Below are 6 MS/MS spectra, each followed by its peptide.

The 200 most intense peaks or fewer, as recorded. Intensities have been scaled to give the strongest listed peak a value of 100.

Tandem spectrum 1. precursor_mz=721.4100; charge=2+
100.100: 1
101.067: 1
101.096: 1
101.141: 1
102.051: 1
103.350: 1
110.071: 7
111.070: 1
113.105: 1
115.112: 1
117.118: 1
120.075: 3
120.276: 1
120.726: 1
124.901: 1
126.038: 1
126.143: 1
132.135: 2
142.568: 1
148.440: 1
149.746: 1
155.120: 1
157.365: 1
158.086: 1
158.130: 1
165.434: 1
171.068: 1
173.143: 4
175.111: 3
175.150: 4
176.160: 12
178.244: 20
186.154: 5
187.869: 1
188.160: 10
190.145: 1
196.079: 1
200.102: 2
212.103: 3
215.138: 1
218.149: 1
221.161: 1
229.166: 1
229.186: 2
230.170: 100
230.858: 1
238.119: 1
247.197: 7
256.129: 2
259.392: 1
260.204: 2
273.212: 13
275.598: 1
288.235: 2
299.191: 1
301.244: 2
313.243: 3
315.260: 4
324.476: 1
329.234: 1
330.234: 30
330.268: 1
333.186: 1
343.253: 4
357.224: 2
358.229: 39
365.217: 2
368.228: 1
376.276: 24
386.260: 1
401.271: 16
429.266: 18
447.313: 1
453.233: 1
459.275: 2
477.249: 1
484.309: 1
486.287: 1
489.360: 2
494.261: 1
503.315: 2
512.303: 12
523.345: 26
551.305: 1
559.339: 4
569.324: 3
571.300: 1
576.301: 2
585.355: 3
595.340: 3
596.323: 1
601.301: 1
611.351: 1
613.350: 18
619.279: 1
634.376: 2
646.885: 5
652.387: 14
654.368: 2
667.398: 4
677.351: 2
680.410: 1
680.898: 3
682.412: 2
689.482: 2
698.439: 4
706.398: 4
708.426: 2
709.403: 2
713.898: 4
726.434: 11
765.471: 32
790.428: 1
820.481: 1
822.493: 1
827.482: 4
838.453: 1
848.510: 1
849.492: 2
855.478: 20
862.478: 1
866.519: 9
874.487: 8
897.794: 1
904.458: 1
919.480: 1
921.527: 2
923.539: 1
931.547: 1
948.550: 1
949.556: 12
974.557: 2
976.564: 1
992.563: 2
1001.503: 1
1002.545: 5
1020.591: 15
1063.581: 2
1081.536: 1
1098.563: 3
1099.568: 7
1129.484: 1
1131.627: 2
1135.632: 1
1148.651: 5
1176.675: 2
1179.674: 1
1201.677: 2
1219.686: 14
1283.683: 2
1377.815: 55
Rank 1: [TMT6plex]-QAM[Oxidation]TLEFK[TMT6plex] (confidence 99%)
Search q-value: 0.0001
Annotated peaks: tag ion = 230.170; a1+ = 330.234; b1+ = 358.229; y1+ = 376.276; a2+ = 401.271; b2+ = 429.266; b3-CH4SO+ = 512.303; y2+ = 523.345; b3+ = 576.301; b4-CH4SO+ = 613.350; y3-H2O+ = 634.376; y3+ = 652.387; b4+ = 677.351; b5-CH4SO+ = 726.434; y4+ = 765.471; b5+ = 790.428; y5-H2O+ = 848.510; y5-NH3+ = 849.492; b6-CH4SO+ = 855.478; y5+ = 866.519; b6+ = 919.480; y6-CH4SO+ = 949.556; b7-CH4SO+ = 1002.545; y7-CH4SO+ = 1020.591

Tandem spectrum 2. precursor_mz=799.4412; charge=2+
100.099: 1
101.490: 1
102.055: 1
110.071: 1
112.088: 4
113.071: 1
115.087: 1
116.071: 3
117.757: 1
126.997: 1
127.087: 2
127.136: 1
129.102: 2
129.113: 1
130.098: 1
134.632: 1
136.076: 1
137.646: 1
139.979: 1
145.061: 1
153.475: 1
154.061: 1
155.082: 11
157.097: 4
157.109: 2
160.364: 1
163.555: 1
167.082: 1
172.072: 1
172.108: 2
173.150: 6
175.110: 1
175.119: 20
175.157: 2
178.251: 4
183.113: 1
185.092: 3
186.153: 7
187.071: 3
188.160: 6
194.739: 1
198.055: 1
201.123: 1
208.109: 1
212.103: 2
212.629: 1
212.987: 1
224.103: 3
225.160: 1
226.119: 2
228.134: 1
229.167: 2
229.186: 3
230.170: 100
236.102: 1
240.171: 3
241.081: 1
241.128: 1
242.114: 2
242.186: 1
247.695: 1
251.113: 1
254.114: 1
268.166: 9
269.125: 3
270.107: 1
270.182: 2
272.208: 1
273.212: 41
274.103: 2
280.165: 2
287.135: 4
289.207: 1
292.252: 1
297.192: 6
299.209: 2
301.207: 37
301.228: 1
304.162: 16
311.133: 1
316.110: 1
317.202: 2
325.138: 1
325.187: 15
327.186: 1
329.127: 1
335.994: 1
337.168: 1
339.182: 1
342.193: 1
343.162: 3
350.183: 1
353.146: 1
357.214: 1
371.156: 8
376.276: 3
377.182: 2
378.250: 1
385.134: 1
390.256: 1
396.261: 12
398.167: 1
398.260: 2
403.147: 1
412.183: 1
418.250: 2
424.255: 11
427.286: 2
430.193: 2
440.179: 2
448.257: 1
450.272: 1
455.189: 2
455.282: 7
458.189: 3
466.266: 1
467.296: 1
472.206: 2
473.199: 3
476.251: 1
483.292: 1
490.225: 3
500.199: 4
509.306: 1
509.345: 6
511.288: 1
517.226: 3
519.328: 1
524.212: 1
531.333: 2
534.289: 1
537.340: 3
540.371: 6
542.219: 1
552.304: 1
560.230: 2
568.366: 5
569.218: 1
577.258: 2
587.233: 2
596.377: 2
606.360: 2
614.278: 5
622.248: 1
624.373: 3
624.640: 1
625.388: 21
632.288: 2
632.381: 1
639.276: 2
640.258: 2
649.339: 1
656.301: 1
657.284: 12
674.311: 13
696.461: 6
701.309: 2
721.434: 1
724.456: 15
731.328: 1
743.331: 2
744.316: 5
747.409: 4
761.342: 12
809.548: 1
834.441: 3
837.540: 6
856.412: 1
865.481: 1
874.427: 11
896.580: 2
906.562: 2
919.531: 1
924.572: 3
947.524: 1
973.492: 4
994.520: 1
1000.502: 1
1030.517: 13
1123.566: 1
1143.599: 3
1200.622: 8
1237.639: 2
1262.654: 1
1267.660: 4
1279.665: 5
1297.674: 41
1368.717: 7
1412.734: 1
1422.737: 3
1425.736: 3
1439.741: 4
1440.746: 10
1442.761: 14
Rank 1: [TMT6plex]-APGLGVLSPSGEER (confidence 99%)
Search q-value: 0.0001
Annotated peaks: immonium E = 102.055; immonium R-NH3 = 112.088; internal PG-CO = 127.087; reporter ion = 127.136; internal GV-CO = 129.102; immonium R = 129.113; internal SG = 145.061; internal PG = 155.082; internal GV = 157.097; y1-H2O+ = 157.109; internal SP-H2O = 167.082; y1+ = 175.119; internal LS-H2O = 183.113; internal SP = 185.092; internal GE = 187.071; internal LS = 201.123; internal PSG-H2O = 224.103; internal GLG = 228.134; tag ion = 230.170; internal PSG = 242.114; internal PGL = 268.166; internal LGV = 270.182; a1+ = 273.212; internal SGE = 274.103; y2-NH3+ = 287.135; b1+ = 301.207; y2+ = 304.162; internal PGLG = 325.187; internal GVLS = 357.214; internal PSGE = 371.156; b2+ = 398.260; internal SGEE = 403.147; internal PGLGV = 424.255; a3+ = 427.286; b3+ = 455.282; y4-NH3+ = 473.199; y4+ = 490.225; internal PSGEE = 500.199; internal PGLGVL = 537.340; a4+ = 540.371; y5-NH3+ = 560.230; b4+ = 568.366; y5+ = 577.258; b5+ = 625.388; y13++ = 649.339; y6-H2O+ = 656.301; y6-NH3+ = 657.284; y6+ = 674.311; a6+ = 696.461; b6+ = 724.456; y7-H2O+ = 743.331; y7-NH3+ = 744.316; y7+ = 761.342; a7+ = 809.548; b7+ = 837.540; y8-H2O+ = 856.412; y8+ = 874.427; a8+ = 896.580; b8-H2O+ = 906.562; b8+ = 924.572; y9+ = 973.492; y10+ = 1030.517; y11+ = 1143.599; y12+ = 1200.622; y13-H2O+ = 1279.665; y13+ = 1297.674

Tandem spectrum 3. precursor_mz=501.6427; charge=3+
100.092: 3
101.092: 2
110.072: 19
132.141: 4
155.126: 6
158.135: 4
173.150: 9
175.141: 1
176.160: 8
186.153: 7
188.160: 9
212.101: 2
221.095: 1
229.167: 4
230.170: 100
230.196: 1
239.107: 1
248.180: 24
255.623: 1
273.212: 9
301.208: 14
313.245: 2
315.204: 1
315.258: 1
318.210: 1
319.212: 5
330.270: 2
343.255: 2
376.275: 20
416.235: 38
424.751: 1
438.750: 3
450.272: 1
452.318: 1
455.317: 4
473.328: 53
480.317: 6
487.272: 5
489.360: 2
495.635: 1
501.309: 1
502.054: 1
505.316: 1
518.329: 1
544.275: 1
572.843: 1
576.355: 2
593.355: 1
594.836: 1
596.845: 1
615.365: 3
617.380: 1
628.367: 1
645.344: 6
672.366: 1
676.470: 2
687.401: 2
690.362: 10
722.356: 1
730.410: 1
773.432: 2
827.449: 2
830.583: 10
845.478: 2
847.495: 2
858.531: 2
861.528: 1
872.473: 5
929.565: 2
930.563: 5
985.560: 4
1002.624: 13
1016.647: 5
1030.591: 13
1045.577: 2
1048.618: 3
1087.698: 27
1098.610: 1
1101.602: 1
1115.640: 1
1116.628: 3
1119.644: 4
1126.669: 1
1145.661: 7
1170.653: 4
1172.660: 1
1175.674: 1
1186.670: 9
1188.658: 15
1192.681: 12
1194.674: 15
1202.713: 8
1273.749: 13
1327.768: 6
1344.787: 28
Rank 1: [TMT6plex]-ADAGEK[TMT6plex]PK[TMT6plex] (confidence 99%)
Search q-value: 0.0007
Annotated peaks: tag ion = 230.170; a1+ = 273.212; b1+ = 301.208; y1+ = 376.275; b2+ = 416.235; y2-H2O+ = 455.317; y2+ = 473.328; y4++ = 480.317; b3+ = 487.272; precursor-H2O+++ = 495.635; y7-NH3++ = 593.355; internal AGEK[TMT6plex] = 615.365; y3+ = 830.583; y5+ = 1016.647; b6+ = 1030.591; y6+ = 1087.698; y7+ = 1202.713

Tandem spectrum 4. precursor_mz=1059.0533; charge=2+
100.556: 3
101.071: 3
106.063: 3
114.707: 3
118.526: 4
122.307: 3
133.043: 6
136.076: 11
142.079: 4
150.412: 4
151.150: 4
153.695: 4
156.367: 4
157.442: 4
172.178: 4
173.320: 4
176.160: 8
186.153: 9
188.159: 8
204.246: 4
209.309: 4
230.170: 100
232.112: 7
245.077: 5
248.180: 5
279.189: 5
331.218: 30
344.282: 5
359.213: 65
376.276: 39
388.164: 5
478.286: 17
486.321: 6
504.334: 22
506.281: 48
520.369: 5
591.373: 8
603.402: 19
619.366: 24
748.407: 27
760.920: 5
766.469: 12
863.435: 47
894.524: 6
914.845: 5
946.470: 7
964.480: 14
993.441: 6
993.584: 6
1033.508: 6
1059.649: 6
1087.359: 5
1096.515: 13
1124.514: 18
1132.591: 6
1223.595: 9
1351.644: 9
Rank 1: [TMT6plex]-EFLEDTC[Carbamidomethyl]VQYVQK[TMT6plex] (confidence 99%)
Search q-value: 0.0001
Annotated peaks: immonium Q = 101.071; immonium C(cam) = 133.043; immonium Y = 136.076; tag ion = 230.170; internal ED = 245.077; a1+ = 331.218; b1+ = 359.213; y1+ = 376.276; internal C[Carbamidomethyl]VQ = 388.164; a2+ = 478.286; y2-H2O+ = 486.321; y2+ = 504.334; b2+ = 506.281; a3+ = 591.373; y3+ = 603.402; b3+ = 619.366; b4+ = 748.407; y4+ = 766.469; b5+ = 863.435; y5+ = 894.524; b6-H2O+ = 946.470; b6+ = 964.480; y6+ = 993.584; a7+ = 1096.515; b7+ = 1124.514; b9+ = 1351.644

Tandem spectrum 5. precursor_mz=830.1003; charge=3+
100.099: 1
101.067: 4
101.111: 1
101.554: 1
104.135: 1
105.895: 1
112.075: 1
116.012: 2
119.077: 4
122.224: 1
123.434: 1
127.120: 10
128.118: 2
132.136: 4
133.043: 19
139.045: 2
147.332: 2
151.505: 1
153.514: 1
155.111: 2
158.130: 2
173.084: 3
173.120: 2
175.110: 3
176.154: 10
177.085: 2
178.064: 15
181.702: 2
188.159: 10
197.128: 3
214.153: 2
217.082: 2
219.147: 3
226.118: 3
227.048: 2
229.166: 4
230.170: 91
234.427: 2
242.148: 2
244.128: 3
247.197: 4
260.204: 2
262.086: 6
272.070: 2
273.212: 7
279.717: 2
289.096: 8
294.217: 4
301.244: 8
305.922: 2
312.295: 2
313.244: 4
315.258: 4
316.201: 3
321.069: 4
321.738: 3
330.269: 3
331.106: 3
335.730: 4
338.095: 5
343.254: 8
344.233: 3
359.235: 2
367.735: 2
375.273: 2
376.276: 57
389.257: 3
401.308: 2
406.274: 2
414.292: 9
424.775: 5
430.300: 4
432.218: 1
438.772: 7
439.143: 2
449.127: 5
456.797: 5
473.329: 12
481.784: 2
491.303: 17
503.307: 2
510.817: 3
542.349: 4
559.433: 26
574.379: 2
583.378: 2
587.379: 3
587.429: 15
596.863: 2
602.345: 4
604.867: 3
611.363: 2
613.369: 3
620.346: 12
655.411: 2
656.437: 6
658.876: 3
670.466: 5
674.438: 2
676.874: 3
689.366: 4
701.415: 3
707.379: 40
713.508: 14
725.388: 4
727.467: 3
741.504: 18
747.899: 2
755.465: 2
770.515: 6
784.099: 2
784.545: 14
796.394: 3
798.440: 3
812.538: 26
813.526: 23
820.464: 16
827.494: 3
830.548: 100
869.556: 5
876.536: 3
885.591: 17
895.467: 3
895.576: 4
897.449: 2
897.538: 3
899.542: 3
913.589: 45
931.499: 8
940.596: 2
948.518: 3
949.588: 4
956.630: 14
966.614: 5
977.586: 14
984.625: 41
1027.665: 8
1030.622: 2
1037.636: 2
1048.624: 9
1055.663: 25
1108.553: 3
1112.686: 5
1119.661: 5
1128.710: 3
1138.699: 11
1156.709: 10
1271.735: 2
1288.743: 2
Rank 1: [TMT6plex]-K[TMT6plex]M[Oxidation]AATAATC[Carbamidomethyl]C[Carbamidomethyl]QLSEDK[TMT6plex] (confidence 99%)
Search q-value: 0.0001
Annotated peaks: reporter ion = 127.120; immonium C(cam) = 133.043; internal AAT-H2O = 226.118; tag ion = 230.170; internal AAT = 244.128; b1++ = 294.217; b2++ = 367.735; y1+ = 376.276; b4++ = 438.772; internal C[Carbamidomethyl]C[Carbamidomethyl]Q = 449.127; y2+ = 491.303; a1+ = 559.433; b1+ = 587.429; y3+ = 620.346; b2-CH4SO+ = 670.466; y4-H2O+ = 689.366; y4+ = 707.379; b3-CH4SO+ = 741.504; b4-CH4SO+ = 812.538; y5+ = 820.464; b4+ = 876.536; b5-CH4SO+ = 913.589; y6-NH3+ = 931.499; y6+ = 948.518; a5+ = 949.588; b5+ = 977.586; b6-CH4SO+ = 984.625; b6-H2O+ = 1030.622; b6+ = 1048.624; b7-CH4SO+ = 1055.663; y7+ = 1108.553; b7+ = 1119.661; b8-CH4SO+ = 1156.709

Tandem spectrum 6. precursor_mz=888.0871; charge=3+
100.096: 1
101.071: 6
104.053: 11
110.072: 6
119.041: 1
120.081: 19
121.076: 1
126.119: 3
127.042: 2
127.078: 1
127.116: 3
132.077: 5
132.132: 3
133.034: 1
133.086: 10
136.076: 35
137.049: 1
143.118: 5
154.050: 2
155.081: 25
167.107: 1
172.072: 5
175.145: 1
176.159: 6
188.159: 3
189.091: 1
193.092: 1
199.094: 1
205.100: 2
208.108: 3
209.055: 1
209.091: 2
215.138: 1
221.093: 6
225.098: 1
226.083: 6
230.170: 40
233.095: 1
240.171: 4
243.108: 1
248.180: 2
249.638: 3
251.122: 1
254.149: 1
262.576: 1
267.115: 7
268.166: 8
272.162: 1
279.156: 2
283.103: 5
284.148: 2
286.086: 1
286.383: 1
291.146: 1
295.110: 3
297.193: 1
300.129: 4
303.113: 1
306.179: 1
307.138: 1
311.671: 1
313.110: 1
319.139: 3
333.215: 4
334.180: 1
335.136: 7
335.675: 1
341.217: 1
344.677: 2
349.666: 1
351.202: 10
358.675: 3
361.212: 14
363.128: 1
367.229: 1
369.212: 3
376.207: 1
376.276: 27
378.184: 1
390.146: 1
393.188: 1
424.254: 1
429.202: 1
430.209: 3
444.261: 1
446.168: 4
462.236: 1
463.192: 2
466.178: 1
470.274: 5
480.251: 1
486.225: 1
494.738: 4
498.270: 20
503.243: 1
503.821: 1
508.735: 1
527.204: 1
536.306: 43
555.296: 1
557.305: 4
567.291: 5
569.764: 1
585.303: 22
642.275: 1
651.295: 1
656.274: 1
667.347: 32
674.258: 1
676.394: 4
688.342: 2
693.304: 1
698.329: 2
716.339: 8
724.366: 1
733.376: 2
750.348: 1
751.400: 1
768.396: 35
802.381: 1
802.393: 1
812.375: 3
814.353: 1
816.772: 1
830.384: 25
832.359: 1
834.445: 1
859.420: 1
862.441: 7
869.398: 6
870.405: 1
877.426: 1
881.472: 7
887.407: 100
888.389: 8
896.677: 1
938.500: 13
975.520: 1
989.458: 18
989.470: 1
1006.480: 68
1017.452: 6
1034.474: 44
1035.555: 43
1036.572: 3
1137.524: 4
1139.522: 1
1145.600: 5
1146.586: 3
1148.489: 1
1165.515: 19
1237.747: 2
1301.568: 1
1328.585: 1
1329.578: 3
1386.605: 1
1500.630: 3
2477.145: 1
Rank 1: [TMT6plex]-MHSMNGFMYGNQPGLTMC[Carbamidomethyl]K[TMT6plex] (confidence 99%)
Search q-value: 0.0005
Annotated peaks: immonium Q = 101.071; immonium M = 104.053; immonium H = 110.072; immonium F = 120.081; reporter ion = 126.119; immonium Y = 136.076; internal PG = 155.081; internal NG = 172.072; internal TM-CO = 205.100; internal LT = 215.138; internal YG = 221.093; internal HS = 225.098; tag ion = 230.170; internal TM = 233.095; internal NQ = 243.108; b2++ = 249.638; internal GLT-H2O = 254.149; internal MY-CO = 267.115; internal PGL = 268.166; internal GLT = 272.162; b3-H2O++ = 284.148; internal MY = 295.110; internal GNQ = 300.129; internal MNG = 303.113; internal NGF = 319.139; a1+ = 333.215; y3++ = 334.180; internal YGN = 335.136; b4-H2O++ = 349.666; b4++ = 358.675; b1+ = 361.212; internal PGLT = 369.212; y1+ = 376.276; internal SMNG = 390.146; internal YGNQ = 463.192; internal MYGN = 466.178; a2+ = 470.274; b2+ = 498.270; b7-H2O++ = 508.735; y2+ = 536.306; a3+ = 557.305; b3-H2O+ = 567.291; b3+ = 585.303; b9-NH3++ = 656.274; y3+ = 667.347; a4+ = 688.342; b10++ = 693.304; b4-H2O+ = 698.329; b4+ = 716.339; y4+ = 768.396; a5+ = 802.393; b5-H2O+ = 812.375; b12++ = 814.353; b5+ = 830.384; b6-H2O+ = 869.398; b6-H2O+ isotope = 870.405; y5+ = 881.472; y6+ = 938.500; b16-H2O++ = 989.458; a7+ = 1006.480; b7-NH3+ = 1017.452; b7+ = 1034.474; y7+ = 1035.555; a8+ = 1137.524; y8-H2O+ = 1145.600; y8-NH3+ = 1146.586; b8-NH3+ = 1148.489; b8+ = 1165.515; b9+ = 1328.585

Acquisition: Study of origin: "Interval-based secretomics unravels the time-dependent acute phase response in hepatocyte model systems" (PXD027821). The sample comes from Homo sapiens. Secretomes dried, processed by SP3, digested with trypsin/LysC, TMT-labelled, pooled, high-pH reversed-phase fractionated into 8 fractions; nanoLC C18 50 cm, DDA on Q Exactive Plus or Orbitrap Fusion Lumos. The proteins were cleaved with trypsin.